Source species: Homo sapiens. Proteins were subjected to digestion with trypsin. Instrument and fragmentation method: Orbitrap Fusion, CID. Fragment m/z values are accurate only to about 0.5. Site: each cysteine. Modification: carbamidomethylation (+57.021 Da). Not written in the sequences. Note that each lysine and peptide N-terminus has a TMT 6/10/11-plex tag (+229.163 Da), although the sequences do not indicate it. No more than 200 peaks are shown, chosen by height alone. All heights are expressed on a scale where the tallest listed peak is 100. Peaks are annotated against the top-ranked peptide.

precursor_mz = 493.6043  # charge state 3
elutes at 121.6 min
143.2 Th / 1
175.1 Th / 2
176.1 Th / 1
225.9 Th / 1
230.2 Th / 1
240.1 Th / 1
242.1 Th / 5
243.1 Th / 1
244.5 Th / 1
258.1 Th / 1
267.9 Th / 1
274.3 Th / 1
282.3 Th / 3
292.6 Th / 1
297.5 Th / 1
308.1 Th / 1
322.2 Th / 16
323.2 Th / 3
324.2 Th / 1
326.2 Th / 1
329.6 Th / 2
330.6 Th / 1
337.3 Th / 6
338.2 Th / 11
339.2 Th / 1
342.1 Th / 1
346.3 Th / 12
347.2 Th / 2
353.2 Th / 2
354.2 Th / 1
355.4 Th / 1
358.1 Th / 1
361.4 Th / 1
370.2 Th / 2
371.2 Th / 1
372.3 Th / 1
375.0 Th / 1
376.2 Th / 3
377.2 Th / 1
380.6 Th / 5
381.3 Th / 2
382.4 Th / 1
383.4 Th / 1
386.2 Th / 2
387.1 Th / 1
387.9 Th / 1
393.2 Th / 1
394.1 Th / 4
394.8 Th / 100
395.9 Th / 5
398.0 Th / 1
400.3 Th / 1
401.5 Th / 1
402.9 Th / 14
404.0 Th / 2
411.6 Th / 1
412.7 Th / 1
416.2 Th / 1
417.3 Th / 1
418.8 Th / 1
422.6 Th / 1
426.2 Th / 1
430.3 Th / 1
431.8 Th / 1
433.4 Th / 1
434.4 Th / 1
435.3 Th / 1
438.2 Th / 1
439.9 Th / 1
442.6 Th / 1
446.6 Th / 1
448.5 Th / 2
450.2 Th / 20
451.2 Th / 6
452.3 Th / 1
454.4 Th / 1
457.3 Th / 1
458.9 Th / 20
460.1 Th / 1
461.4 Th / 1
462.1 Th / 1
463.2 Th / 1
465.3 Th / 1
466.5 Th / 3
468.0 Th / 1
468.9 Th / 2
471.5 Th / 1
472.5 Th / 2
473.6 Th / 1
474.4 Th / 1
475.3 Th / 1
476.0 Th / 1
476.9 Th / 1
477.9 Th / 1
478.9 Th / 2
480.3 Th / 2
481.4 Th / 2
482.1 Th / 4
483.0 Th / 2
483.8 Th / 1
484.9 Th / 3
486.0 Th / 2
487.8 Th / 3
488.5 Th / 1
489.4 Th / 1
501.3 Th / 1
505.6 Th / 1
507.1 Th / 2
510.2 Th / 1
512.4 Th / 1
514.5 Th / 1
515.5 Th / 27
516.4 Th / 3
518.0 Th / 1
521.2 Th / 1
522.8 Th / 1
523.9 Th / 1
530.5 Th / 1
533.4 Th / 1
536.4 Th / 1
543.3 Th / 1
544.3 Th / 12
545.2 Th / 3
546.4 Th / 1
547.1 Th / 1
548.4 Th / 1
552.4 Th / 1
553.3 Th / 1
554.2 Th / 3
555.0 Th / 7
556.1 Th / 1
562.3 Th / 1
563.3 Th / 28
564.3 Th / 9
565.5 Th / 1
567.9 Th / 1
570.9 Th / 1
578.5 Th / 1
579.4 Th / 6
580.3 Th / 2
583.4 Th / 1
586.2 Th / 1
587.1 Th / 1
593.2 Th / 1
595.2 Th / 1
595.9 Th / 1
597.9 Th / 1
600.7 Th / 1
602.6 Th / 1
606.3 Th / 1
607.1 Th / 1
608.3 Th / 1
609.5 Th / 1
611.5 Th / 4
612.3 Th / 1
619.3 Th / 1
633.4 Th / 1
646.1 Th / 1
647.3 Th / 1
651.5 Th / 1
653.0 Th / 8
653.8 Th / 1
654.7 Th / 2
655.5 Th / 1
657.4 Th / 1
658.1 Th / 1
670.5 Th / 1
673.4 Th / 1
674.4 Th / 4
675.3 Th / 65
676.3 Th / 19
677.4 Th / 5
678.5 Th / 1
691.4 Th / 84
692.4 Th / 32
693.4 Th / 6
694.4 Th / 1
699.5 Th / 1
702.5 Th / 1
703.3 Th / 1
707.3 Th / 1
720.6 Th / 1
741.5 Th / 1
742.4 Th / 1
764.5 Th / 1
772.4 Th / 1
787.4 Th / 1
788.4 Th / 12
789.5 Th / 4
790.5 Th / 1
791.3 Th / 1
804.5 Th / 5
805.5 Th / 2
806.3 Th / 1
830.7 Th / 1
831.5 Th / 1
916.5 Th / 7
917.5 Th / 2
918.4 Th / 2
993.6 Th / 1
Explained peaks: y2 = 322.2 | y3 = 450.2 | y4 = 563.3 | y4++ = 282.3 | y5 = 691.4 | y5++ = 346.3 | y6 = 804.5 | y6++ = 402.9 | b3 = 544.3 | b4 = 675.3 | b5 = 788.4 | b5++ = 394.8 | b6 = 916.5 | b6++ = 458.9 | b7++ = 515.5 | b8++ = 579.4 | b9++ = 653.0 | y3 iso1 = 451.2 | b3 iso1 = 545.2 | y4 iso1 = 564.3 | b4 iso1 = 676.3 | y5 iso1 = 692.4 | b5 iso1 = 789.5 | y6 iso1 = 805.5 | b6 iso1 = 917.5
Leading candidate: AENMIQLQFR
Estimated confidence: 0.99
Calculated mass: 1477.7914 Da; Cleavages seen: 7 of 9